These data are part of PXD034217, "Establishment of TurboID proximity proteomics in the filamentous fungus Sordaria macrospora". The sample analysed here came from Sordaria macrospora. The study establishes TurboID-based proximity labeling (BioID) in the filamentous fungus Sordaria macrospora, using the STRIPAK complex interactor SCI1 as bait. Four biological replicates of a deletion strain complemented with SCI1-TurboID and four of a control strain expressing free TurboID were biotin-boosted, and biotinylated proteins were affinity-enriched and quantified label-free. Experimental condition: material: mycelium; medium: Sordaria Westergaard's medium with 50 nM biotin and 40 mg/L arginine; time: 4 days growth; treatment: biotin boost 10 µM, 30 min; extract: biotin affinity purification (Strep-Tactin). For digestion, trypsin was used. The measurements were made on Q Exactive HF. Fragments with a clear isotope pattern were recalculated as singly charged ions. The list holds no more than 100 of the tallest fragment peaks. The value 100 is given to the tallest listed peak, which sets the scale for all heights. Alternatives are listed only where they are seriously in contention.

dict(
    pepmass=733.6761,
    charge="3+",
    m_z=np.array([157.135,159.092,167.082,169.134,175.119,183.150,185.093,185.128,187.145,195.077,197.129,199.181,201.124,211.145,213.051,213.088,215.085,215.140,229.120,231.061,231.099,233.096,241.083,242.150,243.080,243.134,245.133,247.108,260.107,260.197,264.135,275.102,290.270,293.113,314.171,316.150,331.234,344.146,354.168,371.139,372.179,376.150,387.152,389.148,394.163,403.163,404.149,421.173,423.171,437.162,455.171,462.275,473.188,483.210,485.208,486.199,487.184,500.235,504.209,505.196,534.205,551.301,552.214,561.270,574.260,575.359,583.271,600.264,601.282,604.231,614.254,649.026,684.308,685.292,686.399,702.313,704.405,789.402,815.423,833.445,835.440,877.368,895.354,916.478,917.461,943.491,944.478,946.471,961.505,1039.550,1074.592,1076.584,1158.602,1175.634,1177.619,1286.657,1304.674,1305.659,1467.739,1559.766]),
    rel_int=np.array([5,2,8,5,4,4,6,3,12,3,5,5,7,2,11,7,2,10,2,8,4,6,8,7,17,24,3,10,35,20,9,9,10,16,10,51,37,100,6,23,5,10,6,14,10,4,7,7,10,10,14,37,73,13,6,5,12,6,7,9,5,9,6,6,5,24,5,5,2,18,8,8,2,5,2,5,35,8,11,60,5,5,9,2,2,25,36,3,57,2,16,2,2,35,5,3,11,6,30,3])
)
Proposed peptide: (fo)-SDLEMQYETLQEELMALK (fair, 80%) / S(fo)DLEMQYETLQEELMALK (speculative, 10%)
Too few site-determining ions to place the modification firmly.
Species: Homo sapiens
Neutral mass: 2198.006 Da
Ions assigned, taking the likeliest candidate: 260.197 y2+ | 331.234 y3+ | 462.275 y4+ | 575.359 y5+ | 704.405 y6+ | 833.445 y7+ | 961.505 y8+ | 1074.592 y9+ | 1175.634 y10+ | 1304.674 y11+ | 1467.739 y12+ | 231.061 b2+ | 344.146 b3+ | 473.188 b4+ | 604.231 b5+ | 895.354 b7+ | 943.491 y8-H2O+ | 944.478 y8-NH3+ | 1158.602 y10-NH3+ | 1286.657 y11-H2O+ | 789.402 y13-H2O++ | 213.051 b2-H2O+ | 316.150 a3+ | 157.135 AL-CO internal | 185.128 AL internal | 187.145 TL-CO internal | 197.129 TL-H2O internal | 201.124 DL-CO internal | 213.088 ET-H2O internal | 215.140 TL internal | 229.120 DL internal | 231.099 ET internal | 242.150 LQ internal | 243.134 LE internal | 245.133 LM internal | 260.107 MQ internal | 275.102 YE-H2O internal | 293.113 YE internal | 354.168 EEL-H2O internal | 371.139 EMQ-H2O internal | 372.179 EEL internal | 376.150 YET-H2O internal | 387.152 QEE internal | 389.148 EMQ internal | 394.163 YET internal | 403.163 QYE-H2O internal | 421.173 QYE internal | 423.171 MQY internal | 500.235 LQEE internal | 552.214 EMQY internal